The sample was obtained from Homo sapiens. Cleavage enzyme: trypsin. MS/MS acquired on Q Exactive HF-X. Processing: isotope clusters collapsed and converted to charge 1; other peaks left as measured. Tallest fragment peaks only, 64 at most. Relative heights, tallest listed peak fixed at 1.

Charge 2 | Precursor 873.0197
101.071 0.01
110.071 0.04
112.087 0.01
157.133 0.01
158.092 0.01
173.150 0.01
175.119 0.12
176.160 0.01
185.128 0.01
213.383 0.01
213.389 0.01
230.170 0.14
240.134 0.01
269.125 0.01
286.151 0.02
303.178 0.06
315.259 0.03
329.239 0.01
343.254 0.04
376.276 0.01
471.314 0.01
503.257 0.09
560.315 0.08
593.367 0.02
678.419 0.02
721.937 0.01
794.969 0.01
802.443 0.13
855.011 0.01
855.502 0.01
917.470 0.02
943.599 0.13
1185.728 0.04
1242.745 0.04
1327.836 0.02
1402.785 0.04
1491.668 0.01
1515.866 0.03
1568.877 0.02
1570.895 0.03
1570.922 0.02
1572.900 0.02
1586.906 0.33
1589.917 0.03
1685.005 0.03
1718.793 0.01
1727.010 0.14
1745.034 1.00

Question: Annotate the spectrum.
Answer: 175.119 is y1 +R, 303.178 is y2 +Q, 560.315 is y5 +GLS, 802.443 is y7 +LE, 917.470 is y8 +D, 1402.785 is y10 +QK[TMT6plex], 343.254 is b1 +[TMT6plex]-L, 471.314 is b2 +Q, 943.599 is b4 +K[TMT6plex]D, 1185.728 is b6 +LE, 593.367 is b6 2+, 1242.745 is b7 +G, 678.419 is b8 2+ +L, 721.937 is b9 2+ +S, 1570.922 is b10 +Q, 158.092 is y1-NH3, 286.151 is y2-NH3, 315.259 is a1, 1745.034 is prec, 101.071 is Q immonium, 112.087 is R-NH3 immonium, 230.170 is cleaved tag

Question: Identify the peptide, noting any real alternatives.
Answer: [TMT6plex]-LQK[TMT6plex]DLEGLSQR 99%

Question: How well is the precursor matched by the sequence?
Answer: m/z calculated: 873.0197. Resulting error: 0.0 ppm.

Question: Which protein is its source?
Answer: Myosin-9 (MYH9, P35579), residues 1390 to 1400.

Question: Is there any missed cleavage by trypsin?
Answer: After K3; 1 in total.

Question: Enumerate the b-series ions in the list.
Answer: b1, b2, b4, b6, b7, b8, b9 and b10.